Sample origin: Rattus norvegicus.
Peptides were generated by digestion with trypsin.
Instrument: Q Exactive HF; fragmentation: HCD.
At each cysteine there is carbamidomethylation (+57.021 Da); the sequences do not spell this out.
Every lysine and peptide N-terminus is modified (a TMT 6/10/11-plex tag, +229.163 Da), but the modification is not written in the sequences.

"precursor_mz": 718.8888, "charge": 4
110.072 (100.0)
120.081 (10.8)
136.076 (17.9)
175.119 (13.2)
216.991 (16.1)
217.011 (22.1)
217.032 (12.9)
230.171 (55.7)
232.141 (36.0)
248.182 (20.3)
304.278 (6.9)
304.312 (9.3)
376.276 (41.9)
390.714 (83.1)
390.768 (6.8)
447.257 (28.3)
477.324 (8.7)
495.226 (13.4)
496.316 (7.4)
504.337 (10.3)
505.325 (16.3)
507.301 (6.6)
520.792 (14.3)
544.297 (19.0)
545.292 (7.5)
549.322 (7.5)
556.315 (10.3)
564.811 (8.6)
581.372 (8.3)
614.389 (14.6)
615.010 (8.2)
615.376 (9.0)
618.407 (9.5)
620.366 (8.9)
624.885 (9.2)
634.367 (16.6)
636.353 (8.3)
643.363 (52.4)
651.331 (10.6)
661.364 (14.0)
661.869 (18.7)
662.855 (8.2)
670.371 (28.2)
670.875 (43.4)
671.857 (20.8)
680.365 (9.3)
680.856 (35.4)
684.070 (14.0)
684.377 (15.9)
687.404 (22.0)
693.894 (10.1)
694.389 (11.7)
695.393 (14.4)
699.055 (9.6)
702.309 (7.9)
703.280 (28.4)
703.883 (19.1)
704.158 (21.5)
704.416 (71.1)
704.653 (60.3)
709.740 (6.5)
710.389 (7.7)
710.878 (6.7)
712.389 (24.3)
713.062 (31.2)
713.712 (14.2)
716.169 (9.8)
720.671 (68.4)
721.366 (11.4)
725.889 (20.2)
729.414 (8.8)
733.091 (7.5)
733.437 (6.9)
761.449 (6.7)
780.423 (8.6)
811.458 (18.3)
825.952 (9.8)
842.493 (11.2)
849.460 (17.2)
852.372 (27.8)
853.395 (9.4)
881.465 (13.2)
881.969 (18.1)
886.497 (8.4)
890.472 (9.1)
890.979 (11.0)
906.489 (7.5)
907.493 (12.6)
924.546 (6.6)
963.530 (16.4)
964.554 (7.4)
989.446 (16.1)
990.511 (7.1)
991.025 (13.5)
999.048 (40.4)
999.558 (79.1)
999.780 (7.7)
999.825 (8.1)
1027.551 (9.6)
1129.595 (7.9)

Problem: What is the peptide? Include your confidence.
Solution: GGAEVHIFAPDVPQM(+15.99)HVIDHTK
Match confidence: 0.99

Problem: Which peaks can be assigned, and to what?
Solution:
  376.276 y1
  477.324 y2
  614.389 y3
  729.414 y4
  842.493 y5
  725.889 y10²⁺
  881.465 y13²⁺
  990.511 y15²⁺
  544.297 b4
  643.363 b5
  780.423 b6
  390.714 b6²⁺
  447.257 b7²⁺
  520.792 b8²⁺
  556.315 b9²⁺
  712.389 y4-NH3
  924.546 y6-NH3
  693.894 y10-CH4SO²⁺
  849.460 y13-CH4SO²⁺
  110.072 imm. H
  120.081 imm. F
  230.171 intact tag
  694.389 y10-CH4SO²⁺ 13C
  881.969 y13²⁺ 13C

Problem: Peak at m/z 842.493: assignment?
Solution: That peak, m/z 842.493, is y5: the last 5 residues (IDHTK), charge 1+.

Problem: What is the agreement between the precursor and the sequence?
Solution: A theoretical m/z of 718.8850 puts the error at +5.3 ppm.